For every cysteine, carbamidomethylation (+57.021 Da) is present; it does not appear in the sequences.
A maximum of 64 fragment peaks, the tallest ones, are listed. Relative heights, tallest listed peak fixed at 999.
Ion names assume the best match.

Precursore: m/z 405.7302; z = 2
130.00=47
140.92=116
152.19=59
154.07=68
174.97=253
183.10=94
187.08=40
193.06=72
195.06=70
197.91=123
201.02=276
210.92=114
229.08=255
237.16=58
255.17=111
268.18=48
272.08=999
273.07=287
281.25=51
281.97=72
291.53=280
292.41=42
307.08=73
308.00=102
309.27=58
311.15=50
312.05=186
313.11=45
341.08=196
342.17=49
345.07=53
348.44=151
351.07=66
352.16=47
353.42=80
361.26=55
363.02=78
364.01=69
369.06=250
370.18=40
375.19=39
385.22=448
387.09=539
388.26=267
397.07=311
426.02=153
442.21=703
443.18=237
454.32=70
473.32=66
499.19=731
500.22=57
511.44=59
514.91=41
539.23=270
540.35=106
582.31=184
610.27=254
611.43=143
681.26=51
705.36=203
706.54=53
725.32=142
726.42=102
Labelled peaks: 174.97 [y1+ +R], 272.08 [y2+ +P], 369.06 [y3+ +P], 348.44 [y6++ +NVL], 442.21 [b4+], 539.23 [b5+ +P], 351.07 [y3-H2O+], 311.15 [b3-H2O+], 312.05 [b3-NH3+], 397.07 [prec-H2O++], 370.18 [y3+ isotope], 443.18 [b4+ isotope], 540.35 [b5+ isotope]
Peptide candidates:
1. DNVLPPR	90%
Elemental formula: C35H59N11O11
Monoisotopic mass: 809.4396 Da
Intensity explained: 35%
Backbone bonds with an ion: 4 of 6
Source protein: Integrase for cryptic prophage CP-933M (Z1323, A0A7Z2F753)
Taxon: Escherichia coli

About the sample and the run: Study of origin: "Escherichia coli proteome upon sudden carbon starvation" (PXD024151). The sample was sourced from Escherichia coli. Sample conditions: material: cells. Enzymatic digestion was performed using trypsin. MS2 spectra: CID, acquired on LTQ Orbitrap Elite. Fragment m/z values are accurate only to about 0.5.